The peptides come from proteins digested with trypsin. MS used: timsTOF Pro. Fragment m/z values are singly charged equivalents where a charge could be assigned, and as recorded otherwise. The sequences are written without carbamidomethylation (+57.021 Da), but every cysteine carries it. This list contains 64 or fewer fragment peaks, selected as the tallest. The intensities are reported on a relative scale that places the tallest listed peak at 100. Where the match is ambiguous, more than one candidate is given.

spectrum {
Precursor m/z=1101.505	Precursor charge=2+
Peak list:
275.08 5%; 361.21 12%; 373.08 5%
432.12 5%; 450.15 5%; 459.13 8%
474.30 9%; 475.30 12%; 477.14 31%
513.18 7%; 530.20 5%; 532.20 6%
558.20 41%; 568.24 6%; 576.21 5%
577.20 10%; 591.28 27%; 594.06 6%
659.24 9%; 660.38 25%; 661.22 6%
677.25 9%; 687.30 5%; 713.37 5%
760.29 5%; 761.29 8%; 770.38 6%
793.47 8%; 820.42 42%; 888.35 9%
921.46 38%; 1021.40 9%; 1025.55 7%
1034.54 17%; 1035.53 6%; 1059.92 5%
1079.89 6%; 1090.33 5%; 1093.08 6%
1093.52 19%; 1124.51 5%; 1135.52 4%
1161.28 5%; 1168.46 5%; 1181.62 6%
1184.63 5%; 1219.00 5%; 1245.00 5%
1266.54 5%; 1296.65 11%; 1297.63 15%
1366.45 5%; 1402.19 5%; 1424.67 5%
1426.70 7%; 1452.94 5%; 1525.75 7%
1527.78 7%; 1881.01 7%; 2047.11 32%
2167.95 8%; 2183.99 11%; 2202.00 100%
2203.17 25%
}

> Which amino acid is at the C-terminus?
Arginine, R.

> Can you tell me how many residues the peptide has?
Peptide length = 18 residues.

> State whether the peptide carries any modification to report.
Nope.

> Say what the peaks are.
2202.00  parent
820.42  y6
558.20  b5-H2O
921.46  y7
477.14  b4
660.38  y5
1034.54  y8
361.21  y3
1296.65  y10
888.35  b8-H2O
1021.40  b9
659.24  b6-H2O
474.30  y4
677.25  b6
459.13  b4-H2O
1525.75  y12
1181.62  y9
576.21  b5
275.08  b2
1424.67  y11
373.08  b3-NH3
1168.46  b10
760.29  b7-H2O

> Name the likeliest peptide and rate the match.
NCDSVTTQDFLTCWLSVR
Reliability: secure

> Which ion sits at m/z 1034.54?
That peak, m/z 1034.54, is y8: the last 8 residues (LTCWLSVR), charge 1+.